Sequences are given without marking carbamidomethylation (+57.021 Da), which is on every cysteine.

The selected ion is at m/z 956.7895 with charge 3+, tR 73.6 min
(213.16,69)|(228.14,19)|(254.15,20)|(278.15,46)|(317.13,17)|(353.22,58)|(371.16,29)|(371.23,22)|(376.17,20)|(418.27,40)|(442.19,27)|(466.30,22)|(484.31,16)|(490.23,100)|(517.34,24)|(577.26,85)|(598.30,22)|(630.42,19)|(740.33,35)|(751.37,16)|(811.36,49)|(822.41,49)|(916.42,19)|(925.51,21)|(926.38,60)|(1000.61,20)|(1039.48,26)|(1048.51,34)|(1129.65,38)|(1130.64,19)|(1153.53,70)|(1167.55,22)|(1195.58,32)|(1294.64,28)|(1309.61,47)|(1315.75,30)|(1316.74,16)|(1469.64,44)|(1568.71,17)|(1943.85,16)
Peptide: VIISAPSADAPMFVCGVNLDAYSPDMK
Confidence in the match: 99%
PTMs: only the fixed ones
Chemical formula: C126H198N30O40S3
Explained intensity: 61%
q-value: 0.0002
Source protein: Glyceraldehyde-3-phosphate dehydrogenase 1 (Gapdh1, P07486)
Location: 116-142
Protein's organism: Drosophila melanogaster
Peaks accounted for:
213.16 b2
228.14 int. NL
278.15 y2
317.13 int. VCG
371.16 int. PSAD
376.17 int. PMF
442.19 int. PSADA
466.30 b5-H2O
484.31 b5
490.23 y4
577.26 y5
740.33 y6
811.36 y7
925.51 b10
926.38 y8
1039.48 y9
1153.53 y10
1309.61 y12
1469.64 y13
1568.71 y14
1943.85 y17

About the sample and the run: The sample was taken from Drosophila melanogaster. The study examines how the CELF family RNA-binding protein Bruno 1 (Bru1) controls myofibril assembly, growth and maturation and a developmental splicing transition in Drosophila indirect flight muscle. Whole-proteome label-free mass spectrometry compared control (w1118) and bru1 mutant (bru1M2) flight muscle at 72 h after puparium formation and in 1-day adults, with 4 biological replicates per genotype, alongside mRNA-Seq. Conditions of this sample: material: flight muscle. Digestion was done with trypsin. Acquisition details: instrument Q Exactive HF, fragmentation HCD.